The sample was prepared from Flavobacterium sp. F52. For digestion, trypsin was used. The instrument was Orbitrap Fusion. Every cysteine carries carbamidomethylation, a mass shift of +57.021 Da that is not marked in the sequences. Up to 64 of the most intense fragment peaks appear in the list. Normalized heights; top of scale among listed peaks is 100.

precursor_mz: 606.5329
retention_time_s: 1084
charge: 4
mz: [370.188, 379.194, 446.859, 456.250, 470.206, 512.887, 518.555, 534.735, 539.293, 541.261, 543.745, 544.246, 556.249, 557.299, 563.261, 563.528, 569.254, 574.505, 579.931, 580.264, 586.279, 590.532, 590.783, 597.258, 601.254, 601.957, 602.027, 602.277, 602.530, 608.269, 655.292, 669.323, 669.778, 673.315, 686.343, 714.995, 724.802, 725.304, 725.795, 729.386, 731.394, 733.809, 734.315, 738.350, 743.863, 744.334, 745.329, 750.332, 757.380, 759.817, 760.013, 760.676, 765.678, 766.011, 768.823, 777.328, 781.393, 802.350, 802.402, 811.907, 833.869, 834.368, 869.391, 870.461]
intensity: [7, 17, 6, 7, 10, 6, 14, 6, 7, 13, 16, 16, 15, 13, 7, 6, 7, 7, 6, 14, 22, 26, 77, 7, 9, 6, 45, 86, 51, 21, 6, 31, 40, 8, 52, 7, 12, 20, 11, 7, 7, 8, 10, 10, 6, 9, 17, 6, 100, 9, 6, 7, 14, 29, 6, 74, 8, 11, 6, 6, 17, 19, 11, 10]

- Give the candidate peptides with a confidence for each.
  GRELTEALSQHDFHEQNM(+15.99)HK (99%)

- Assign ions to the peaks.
  673.315,y(5)
802.350,y(6)
470.206,y(7)^2
543.745,y(8)^2
601.254,y(9)^2
669.778,y(10)^2
446.859,y(10)^3
733.809,y(11)^2
777.328,y(12)^2
518.555,y(12)^3
833.869,y(13)^2
556.249,y(13)^3
869.391,y(14)^2
579.931,y(14)^3
456.250,b(4)
557.299,b(5)
686.343,b(6)
757.380,b(7)
379.194,b(7)^2
870.461,b(8)
669.323,b(12)^2
541.261,b(14)^3
738.350,y(6)-CH4SO
534.735,y(8)-H2O^2
569.254,y(9)-CH4SO^2
724.802,y(11)-H2O^2
725.304,y(11)-NH3^2
745.329,y(12)-CH4SO^2
768.823,y(12)-NH3^2
539.293,b(5)-H2O
370.188,b(7)-H2O^2
729.386,a(7)
590.532,precursor-CH4SO^4
602.027,precursor-H2O^4
602.277,precursor-NH3^4
544.246,y(8)^2 M+1
602.530,precursor-NH3^4 M+1
734.315,y(11)^2 M+1
834.368,y(13)^2 M+1

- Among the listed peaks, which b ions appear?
  b4, b5, b6, b7, b8, b12 and b14.